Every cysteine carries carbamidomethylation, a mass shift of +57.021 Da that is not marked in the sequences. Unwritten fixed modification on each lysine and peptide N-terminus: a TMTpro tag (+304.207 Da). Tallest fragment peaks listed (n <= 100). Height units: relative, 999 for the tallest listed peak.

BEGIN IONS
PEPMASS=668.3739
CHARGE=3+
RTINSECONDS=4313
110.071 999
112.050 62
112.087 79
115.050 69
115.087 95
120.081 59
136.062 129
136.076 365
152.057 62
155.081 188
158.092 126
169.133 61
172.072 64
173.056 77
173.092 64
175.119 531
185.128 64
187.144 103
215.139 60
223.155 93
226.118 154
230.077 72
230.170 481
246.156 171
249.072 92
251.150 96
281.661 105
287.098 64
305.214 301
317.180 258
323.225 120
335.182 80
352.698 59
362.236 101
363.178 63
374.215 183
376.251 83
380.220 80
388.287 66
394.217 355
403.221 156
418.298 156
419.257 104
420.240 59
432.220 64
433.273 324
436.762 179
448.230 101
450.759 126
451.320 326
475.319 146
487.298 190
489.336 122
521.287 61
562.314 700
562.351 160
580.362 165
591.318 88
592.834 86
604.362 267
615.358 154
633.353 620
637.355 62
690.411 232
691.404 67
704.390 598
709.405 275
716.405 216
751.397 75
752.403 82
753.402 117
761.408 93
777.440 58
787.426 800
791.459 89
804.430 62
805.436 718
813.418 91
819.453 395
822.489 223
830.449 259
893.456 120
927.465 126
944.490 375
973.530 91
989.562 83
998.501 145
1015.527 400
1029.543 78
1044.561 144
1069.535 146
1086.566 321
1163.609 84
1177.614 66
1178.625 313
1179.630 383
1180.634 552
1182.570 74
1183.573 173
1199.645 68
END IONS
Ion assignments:
451.320	y1
580.362	y2
709.405	y3
822.489	y4
592.834	y8(2+)
362.236	b1
475.319	b2
562.351	b3
690.411	b4
819.453	b5
973.530	b7
1044.561	b8
591.318	b9(2+)
1163.609	b9-H2O
791.459	a5
110.071	Imm-H
305.214	cleaved tag
Top hit: GLSQEPGAHLEEK
Confidence in the match: very strong, 99%
Modified residues: only the fixed ones
Calculated mass: 2002.0980 Da
Precursor mass error: +0.9 ppm
Explained intensity: 21%
Protein's organism: Homo sapiens
Neutral mass: 2002.100 Da

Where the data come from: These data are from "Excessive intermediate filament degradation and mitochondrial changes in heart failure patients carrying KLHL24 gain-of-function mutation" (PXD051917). Source species: Homo sapiens. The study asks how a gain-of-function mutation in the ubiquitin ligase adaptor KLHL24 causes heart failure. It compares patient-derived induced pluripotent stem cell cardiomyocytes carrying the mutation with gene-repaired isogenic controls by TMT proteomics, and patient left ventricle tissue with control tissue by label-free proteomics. Cleavage enzyme: trypsin. Precursors were fragmented using HCD; instrument: Orbitrap Exploris 480.